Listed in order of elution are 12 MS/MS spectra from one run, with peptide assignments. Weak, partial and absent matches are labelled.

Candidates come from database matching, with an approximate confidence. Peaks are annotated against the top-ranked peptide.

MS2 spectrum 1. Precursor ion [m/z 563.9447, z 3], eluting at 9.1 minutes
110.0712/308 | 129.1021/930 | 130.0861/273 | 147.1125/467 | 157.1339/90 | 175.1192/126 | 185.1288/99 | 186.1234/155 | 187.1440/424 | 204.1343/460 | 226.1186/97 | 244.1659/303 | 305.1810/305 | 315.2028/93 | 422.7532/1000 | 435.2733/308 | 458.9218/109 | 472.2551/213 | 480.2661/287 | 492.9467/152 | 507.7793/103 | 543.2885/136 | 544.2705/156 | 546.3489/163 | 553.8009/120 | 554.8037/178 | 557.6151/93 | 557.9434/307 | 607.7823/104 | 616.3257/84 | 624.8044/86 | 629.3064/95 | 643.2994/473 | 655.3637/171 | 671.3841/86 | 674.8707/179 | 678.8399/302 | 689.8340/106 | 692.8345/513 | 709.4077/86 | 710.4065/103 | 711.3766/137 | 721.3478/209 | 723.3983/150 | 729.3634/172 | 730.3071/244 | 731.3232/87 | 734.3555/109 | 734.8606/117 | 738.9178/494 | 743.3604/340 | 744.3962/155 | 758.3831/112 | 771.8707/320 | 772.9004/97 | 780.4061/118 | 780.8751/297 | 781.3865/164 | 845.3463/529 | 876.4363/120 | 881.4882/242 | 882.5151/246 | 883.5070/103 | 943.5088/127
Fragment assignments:
y1 147.1125
y2 204.1343
y3 305.1810
y9^2 422.7532
y10^2 480.2661
y13^2 624.8044
y1-H2O 129.1021
y1-NH3 130.0861
y2-H2O 186.1234
p-H2O^3 557.9434
Proposed peptide: AAK[Acetyl]EACDDGRGVAVTGK
Probability correct: 80%
Alternative assignments: [Acetyl]-AAKEACDDGRGVAVTGK, probability 5%
Positional isomers that this scan does not fully resolve.
From protein: succinate dehydrogenase (Amuc_0985, B2UQS9) | Protein positions: 351-367

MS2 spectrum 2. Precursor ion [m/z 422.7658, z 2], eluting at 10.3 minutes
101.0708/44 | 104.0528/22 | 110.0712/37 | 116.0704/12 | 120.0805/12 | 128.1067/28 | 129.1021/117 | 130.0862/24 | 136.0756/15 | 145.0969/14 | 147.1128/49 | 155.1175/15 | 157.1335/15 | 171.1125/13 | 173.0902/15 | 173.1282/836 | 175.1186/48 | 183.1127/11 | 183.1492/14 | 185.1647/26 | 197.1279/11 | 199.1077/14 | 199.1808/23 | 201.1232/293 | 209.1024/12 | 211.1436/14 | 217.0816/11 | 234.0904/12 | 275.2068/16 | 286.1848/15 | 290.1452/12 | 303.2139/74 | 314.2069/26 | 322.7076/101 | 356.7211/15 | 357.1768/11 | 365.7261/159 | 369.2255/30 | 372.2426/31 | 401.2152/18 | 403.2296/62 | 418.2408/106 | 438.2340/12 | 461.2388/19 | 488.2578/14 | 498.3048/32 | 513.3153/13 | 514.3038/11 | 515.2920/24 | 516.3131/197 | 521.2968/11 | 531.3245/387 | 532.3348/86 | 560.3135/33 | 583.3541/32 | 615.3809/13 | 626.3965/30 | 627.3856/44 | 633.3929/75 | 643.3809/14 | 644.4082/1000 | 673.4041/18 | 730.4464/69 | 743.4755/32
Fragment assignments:
y1 147.1128
y2 303.2139
y3 418.2408
y4 531.3245
y5 644.4082
y5^2 322.7076
y6 743.4755
y6^2 372.2426
b2 201.1232
b3 314.2069
y1-H2O 129.1021
y1-NH3 130.0862
y2-NH3 286.1848
y3-NH3 401.2152
y4-H2O 513.3153
y5-H2O 626.3965
y5-NH3 627.3856
b2-H2O 183.1127
a2 173.1282
int(ILDR) 498.3048
Proposed peptide: TVILDRK
Probability correct: 95%
Modified residues: none | Bond coverage: 6 of 6 | From protein: peptidoglycan glycosyltransferase (Amuc_0177, B2ULX7) | Protein positions: 185-191

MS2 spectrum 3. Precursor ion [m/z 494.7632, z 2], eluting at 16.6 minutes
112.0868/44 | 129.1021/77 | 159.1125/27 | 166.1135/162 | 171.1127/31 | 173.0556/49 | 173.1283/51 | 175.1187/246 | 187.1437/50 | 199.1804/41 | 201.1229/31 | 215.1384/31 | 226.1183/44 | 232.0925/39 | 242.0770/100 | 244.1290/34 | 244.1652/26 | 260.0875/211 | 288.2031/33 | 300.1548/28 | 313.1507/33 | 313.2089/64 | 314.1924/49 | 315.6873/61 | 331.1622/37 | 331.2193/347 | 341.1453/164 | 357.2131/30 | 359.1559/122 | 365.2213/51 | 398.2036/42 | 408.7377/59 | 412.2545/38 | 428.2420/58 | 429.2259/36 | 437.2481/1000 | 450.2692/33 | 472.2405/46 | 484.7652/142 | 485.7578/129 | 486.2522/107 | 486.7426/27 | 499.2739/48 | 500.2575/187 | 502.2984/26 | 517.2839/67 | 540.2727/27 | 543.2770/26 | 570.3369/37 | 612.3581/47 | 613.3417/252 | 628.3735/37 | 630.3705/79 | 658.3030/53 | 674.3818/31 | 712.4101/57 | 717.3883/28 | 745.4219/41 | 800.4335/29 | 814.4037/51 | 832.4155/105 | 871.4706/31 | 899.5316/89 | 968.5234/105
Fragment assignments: none made
Proposed peptide: unidentified

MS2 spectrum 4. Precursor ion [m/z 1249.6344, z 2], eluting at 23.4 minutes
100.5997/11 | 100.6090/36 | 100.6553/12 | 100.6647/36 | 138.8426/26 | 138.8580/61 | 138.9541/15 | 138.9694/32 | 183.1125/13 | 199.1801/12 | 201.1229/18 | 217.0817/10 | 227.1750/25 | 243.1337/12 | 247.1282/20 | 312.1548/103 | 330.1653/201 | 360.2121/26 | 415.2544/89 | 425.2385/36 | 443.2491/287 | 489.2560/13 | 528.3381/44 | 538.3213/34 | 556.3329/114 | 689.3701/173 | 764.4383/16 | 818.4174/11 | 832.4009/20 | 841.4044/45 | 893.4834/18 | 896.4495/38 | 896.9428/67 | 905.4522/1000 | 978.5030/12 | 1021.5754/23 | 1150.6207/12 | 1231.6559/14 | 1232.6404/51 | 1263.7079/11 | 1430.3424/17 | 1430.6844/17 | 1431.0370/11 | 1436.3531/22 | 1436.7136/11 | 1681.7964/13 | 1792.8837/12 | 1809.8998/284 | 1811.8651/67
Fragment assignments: none made
Proposed peptide: unidentified

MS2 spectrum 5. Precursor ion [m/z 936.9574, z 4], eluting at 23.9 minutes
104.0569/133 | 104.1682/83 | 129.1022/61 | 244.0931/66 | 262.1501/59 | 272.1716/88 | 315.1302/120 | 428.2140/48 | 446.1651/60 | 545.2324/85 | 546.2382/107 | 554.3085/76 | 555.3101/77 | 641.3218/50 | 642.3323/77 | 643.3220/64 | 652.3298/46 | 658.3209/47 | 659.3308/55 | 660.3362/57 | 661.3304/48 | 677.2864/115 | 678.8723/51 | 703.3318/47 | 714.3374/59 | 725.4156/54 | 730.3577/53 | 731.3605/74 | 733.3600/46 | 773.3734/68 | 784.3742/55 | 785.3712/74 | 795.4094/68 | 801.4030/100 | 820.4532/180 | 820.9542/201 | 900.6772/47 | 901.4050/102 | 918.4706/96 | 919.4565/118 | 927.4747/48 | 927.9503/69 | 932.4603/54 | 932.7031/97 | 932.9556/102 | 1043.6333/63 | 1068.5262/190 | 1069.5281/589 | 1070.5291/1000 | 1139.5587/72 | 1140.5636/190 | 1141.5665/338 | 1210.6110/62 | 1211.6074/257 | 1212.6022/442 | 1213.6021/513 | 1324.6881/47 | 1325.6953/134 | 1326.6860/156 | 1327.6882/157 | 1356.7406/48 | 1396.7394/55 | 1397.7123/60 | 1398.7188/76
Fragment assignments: none made
Proposed peptide: unknown

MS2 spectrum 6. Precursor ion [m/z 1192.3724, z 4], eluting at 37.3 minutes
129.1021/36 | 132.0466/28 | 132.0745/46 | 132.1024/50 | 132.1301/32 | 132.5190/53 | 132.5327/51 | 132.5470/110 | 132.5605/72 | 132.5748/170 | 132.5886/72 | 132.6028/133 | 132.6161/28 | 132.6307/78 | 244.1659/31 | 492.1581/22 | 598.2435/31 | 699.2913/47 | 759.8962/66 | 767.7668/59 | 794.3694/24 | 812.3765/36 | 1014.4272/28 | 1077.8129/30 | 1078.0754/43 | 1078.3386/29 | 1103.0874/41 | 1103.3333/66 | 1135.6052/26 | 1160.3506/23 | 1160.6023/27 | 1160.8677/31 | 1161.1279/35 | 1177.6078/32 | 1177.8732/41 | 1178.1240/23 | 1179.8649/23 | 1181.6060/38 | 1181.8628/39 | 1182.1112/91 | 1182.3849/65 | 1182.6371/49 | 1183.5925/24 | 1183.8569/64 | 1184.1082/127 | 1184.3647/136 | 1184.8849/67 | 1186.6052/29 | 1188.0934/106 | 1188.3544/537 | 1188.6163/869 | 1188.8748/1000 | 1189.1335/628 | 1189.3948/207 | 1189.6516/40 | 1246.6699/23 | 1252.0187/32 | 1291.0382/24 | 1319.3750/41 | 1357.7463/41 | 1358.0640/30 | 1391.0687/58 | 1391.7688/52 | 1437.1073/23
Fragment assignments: none made
Proposed peptide: no peptide assigned

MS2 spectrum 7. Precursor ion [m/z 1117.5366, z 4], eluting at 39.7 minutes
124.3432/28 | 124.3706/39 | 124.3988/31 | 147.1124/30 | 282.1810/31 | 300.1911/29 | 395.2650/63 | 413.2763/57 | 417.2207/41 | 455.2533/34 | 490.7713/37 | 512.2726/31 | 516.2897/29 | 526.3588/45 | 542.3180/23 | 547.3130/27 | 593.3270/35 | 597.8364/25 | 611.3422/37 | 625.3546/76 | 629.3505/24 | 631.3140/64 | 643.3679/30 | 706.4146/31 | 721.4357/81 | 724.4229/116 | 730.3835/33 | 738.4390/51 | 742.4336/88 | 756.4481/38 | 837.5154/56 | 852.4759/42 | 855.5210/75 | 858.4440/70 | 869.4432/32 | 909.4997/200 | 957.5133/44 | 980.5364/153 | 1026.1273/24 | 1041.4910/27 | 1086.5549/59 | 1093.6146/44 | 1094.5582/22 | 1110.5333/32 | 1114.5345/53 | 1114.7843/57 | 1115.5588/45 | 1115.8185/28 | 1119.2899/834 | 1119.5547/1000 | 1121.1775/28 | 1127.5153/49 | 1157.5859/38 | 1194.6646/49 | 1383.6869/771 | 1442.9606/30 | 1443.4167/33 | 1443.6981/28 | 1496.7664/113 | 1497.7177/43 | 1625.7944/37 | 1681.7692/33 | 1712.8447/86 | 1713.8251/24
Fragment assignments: none made
Proposed peptide: no confident match

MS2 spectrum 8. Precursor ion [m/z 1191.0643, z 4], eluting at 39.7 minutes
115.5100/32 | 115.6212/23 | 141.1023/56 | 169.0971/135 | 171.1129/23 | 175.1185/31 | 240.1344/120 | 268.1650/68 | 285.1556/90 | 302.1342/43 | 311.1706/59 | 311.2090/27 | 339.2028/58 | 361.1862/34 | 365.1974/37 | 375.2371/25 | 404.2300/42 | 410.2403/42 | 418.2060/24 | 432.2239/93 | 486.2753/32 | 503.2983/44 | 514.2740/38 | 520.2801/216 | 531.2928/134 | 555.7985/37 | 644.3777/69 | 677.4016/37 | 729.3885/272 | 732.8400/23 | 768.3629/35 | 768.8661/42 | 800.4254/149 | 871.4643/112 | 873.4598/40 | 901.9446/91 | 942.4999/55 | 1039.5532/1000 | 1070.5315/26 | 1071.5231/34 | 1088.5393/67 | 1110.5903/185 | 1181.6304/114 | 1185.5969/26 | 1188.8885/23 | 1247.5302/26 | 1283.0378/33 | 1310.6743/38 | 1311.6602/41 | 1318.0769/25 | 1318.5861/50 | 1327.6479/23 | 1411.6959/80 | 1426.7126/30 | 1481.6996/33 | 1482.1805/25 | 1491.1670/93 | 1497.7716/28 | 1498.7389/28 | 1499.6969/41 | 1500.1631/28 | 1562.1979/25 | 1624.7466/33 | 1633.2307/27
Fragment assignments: none made
Proposed peptide: no confident match

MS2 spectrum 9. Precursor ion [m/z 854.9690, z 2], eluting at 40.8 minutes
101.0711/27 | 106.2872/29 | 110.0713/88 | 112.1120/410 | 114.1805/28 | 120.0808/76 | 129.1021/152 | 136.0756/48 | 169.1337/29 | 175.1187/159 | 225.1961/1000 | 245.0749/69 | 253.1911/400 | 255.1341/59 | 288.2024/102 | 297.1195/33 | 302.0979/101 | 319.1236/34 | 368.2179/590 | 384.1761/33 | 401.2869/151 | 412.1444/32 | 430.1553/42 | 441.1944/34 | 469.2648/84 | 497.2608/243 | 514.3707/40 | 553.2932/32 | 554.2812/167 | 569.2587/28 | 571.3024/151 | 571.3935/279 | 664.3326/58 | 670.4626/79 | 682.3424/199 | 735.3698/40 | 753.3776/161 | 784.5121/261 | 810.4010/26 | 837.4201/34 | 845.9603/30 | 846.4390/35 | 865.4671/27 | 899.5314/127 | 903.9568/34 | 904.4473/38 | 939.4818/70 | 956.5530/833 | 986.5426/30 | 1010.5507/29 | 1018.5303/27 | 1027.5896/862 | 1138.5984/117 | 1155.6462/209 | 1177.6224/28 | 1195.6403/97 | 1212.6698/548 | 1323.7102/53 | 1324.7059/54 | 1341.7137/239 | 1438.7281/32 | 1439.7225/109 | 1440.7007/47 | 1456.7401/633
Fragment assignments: none made
Proposed peptide: none found

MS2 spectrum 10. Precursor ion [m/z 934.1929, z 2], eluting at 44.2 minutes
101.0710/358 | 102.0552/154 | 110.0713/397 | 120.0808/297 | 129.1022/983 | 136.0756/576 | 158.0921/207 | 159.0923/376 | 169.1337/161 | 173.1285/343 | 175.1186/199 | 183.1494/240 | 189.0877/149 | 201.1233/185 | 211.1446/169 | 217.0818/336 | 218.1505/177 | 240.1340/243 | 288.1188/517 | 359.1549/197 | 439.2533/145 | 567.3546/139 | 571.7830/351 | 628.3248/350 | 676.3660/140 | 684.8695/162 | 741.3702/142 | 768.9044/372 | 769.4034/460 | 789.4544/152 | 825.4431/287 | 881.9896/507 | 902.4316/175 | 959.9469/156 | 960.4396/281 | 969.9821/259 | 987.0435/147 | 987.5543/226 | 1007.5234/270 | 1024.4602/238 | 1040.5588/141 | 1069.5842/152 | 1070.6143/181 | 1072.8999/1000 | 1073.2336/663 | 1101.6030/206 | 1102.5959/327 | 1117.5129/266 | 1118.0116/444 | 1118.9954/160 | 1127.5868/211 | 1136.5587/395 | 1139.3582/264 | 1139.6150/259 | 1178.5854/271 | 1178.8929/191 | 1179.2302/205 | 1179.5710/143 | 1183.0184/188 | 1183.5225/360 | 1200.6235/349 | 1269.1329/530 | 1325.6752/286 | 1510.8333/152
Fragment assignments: none made
Proposed peptide: unassigned

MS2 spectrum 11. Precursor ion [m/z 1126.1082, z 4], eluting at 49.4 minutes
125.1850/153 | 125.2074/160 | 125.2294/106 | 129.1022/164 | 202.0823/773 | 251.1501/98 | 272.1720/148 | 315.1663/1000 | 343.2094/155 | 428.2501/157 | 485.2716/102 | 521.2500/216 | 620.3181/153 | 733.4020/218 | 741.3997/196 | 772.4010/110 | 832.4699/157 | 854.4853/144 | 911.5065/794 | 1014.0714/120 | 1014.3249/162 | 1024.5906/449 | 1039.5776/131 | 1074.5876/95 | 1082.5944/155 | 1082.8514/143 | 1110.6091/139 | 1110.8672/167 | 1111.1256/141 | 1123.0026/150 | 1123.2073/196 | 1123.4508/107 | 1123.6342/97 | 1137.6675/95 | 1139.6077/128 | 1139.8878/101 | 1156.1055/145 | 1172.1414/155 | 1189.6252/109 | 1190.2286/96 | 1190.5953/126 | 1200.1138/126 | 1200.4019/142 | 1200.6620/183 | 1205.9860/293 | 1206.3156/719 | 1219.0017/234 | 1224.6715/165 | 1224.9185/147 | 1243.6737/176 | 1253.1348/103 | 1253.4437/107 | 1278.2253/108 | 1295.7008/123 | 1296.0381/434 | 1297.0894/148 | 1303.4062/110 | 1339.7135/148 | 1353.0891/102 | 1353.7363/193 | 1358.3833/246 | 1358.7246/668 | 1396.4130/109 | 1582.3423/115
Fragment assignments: none made
Proposed peptide: unassigned

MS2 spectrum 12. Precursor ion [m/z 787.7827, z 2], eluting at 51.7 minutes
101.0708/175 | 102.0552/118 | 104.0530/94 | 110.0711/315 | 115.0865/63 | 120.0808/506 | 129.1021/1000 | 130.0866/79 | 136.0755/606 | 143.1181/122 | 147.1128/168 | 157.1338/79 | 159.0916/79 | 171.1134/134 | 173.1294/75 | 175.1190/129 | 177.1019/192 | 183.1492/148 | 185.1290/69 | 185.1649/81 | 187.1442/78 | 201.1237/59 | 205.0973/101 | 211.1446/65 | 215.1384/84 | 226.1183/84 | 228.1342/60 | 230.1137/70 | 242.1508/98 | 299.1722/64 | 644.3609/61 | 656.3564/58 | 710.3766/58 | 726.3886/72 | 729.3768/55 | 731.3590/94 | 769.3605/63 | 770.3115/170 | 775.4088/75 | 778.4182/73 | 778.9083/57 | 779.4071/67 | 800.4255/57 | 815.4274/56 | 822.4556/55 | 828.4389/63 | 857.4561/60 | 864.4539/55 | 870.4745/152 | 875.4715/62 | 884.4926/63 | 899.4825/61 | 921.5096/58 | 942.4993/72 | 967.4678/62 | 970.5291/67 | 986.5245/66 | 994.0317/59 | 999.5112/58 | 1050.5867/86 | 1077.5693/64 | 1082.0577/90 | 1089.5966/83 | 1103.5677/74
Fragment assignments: none made
Proposed peptide: none found

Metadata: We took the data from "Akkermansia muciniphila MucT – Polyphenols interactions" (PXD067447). Sample from Akkermansia muciniphila ATCC BAA-835. The sample: strain: MucT (ATCC BAA-835); material: cells; medium: basal medium; treatment: vehicle control; time: 21 h. The proteins underwent trypsin digestion. Measured on Orbitrap Exploris 480 (HCD).